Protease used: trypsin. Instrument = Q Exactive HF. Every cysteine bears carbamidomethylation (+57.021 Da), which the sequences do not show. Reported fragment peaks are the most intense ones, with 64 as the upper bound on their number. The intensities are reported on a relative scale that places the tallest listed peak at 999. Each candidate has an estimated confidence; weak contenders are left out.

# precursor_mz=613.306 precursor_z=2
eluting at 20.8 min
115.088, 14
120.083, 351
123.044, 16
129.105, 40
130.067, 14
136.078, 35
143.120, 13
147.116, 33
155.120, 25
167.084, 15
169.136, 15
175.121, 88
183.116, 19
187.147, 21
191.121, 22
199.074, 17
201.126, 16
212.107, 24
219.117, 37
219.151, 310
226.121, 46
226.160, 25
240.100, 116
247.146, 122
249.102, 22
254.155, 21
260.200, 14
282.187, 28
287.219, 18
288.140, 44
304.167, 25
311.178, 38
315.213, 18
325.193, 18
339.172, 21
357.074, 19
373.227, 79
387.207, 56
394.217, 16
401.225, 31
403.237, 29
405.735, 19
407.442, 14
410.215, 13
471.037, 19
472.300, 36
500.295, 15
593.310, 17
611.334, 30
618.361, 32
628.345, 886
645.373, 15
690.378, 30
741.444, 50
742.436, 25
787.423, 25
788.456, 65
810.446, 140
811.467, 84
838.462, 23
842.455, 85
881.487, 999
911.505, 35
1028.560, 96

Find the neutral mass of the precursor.
The value is 1224.597 Da, the product of (m/z − 1.00728) and 2.

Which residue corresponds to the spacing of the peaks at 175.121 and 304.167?
Spacing 129.046 -> glutamate (E), residue mass 129.043.

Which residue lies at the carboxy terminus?
R, that is, arginine.

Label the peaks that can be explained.
y1+ at 175.121, y2+ at 304.167, y3+ at 403.237, y5+ at 628.345, y6+ at 741.444, b2+ at 247.146, y7-H3PO4+ at 810.446, y7-H3PO4++ at 405.735, y8-H3PO4+ at 881.487, y9-H3PO4+ at 1028.560, b4-H3PO4+ at 387.207, b5-H3PO4+ at 500.295, a2+ at 219.151, int(FA-CO) at 191.121, int(FA) at 219.117, int(PQ) at 226.121, Imm-F at 120.083

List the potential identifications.
VFAS[Phospho]LPQVER (prob. 0.99)

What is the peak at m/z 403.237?
m/z: 403.237 | Ion: y3+ | Description: the last 3 residues (VER), charge 1+

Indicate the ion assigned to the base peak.
m/z 881.487 represents y8-H3PO4+, namely the last 8 residues (ASLPQVER), charge 1+ after loss of phosphoric acid.

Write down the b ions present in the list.
b2.

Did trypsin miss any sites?
No missed cleavages.